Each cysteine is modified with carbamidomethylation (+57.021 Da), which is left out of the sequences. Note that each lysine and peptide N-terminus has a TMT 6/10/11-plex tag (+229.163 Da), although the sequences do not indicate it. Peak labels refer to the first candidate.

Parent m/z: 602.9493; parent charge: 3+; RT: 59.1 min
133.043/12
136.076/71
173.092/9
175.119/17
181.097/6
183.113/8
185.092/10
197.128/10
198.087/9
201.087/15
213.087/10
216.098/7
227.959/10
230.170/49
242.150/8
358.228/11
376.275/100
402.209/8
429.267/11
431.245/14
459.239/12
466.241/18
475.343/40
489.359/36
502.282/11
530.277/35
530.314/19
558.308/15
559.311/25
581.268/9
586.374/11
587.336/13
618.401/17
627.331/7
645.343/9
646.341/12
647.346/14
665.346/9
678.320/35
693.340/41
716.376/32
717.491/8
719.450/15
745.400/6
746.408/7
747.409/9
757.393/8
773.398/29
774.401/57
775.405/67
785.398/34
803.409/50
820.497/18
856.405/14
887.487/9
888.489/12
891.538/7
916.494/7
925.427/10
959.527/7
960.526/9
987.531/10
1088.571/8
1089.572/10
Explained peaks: 175.12 y1 | 466.24 y3 | 581.27 y4 | 678.32 y5 | 459.24 b2 | 530.28 b3 | 693.34 b4 | 856.41 b5 | 773.40 y6-H2O | 431.25 a2 | 502.28 a3 | 665.35 a4 | 133.04 Imm-C(cam) | 136.08 Imm-Y | 230.17 cleaved tag
Rank 1: DNAYYCIPDYQR
Est. probability: 0.99
Modifications: only the fixed ones | Chemical formula: C77[13C]4H116N19[15N]O25S | Monoisotopic mass: 1805.8246 Da | Residues the ladder does not order: D1-N2, C6-I7, Y10-Q11

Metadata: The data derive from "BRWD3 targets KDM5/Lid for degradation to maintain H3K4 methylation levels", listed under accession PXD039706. The sample was obtained from Drosophila melanogaster. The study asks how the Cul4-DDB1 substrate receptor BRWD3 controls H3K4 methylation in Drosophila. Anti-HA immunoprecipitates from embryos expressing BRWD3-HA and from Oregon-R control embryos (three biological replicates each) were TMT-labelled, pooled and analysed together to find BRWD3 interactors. 18-24 h embryos lysed in NP40 buffer; anti-HA magnetic bead IP; methanol/chloroform precipitation, trypsin digestion, TMT10plex labelling, pooled; MudPIT (C18/SCX) nanoLC-MS/MS with data-dependent HCD on Orbitrap. Experimental condition: material: embryos; time: 18-24 h after egg laying; extract: anti-HA immunoprecipitation; mixed conditions: BRWD3-HA IP and Oregon-R control IP, 3 replicates each. Cleavage enzyme: trypsin. Run on Orbitrap Fusion, fragmented with HCD.